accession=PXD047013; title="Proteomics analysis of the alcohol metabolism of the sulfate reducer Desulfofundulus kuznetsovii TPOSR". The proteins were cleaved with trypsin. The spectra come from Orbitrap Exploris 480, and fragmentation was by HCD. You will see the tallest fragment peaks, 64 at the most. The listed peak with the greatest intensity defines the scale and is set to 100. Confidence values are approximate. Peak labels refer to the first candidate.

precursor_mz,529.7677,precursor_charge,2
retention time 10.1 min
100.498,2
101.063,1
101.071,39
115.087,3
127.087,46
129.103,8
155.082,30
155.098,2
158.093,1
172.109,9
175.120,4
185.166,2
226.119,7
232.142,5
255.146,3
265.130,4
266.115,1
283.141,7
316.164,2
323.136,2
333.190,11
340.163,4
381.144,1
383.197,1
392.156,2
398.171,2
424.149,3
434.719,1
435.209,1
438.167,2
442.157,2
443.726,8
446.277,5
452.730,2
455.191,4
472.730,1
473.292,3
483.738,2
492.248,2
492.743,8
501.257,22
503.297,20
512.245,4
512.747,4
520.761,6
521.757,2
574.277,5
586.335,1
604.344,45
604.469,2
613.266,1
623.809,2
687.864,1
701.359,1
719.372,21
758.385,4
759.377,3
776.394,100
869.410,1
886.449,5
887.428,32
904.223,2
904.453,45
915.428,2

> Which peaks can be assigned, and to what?
175.120	y1
232.142	y2
333.190	y3
446.277	y4
503.297	y5
604.344	y6
719.372	y7
776.394	y8
904.453	y9
452.730	y9^2
501.257	y10^2
155.082	b2
283.141	b3
340.163	b4
455.191	b5
613.266	b7
158.093	y1-NH3
316.164	y3-NH3
586.335	y6-H2O
701.359	y7-H2O
758.385	y8-H2O
886.449	y9-H2O
887.428	y9-NH3
443.726	y9-H2O^2
492.248	y10-H2O^2
492.743	y10-NH3^2
265.130	b3-H2O
266.115	b3-NH3
323.136	b4-NH3
438.167	b5-NH3
127.087	a2
255.146	a3
520.761	precursor-H2O^2
226.119	internal PQ
398.171	internal PQGD
101.071	immonium Q

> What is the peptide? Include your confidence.
GPQGDTGLTGR (99%)

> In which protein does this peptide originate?
S-adenosylmethionine synthase (metK, A0A6N7IPI2, Desulfofundulus thermobenzoicus), residues 246 to 256; the same sequence is also encoded elsewhere (other genes: 1).

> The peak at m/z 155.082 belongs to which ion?
Peak at m/z 155.082, assigned b2: the first 2 residues (GP), charge 1+.

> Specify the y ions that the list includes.
y1, y2, y3, y4, y5, y6, y7, y8, y9 and y10.